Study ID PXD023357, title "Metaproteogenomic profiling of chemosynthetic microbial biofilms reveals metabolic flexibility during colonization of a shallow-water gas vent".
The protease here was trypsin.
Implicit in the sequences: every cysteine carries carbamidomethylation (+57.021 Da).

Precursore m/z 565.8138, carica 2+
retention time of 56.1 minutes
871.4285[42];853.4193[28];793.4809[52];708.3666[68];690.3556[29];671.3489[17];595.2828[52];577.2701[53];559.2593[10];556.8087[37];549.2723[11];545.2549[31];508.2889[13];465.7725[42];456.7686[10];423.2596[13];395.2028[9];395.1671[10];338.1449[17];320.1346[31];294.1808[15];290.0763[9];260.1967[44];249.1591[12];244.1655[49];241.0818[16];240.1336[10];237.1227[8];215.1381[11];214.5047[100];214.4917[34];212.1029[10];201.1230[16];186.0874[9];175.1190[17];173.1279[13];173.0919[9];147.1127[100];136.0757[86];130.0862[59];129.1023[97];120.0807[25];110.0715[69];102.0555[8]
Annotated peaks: 147.11: y(1), 260.20: y(2), 423.26: y(3), 793.48: y(7), 465.77: y(8)++, 338.14: b(3), 395.17: b(4), 595.28: b(6), 708.37: b(7), 871.43: b(8), 129.10: y(1)-H2O, 130.09: y(1)-NH3, 456.77: y(8)-H2O++, 320.13: b(3)-H2O, 577.27: b(6)-H2O, 690.36: b(7)-H2O, 853.42: b(8)-H2O, 102.06: a(1), 173.09: a(2), 556.81: precursor-H2O++, 173.13: internal-TV-CO, 201.12: internal-TV, 395.20: internal-HGTV, 110.07: Imm-H, 136.08: Imm-Y
Proposed peptide: EAHGTVIYIK
Confidence: high
Modified residues: none
Precursor mass error: -0.1 ppm
Intensity explained: 71%
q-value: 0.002
Neutral mass: 1129.613 Da
Residues whose order the peaks leave open: E1-A2, T5-V6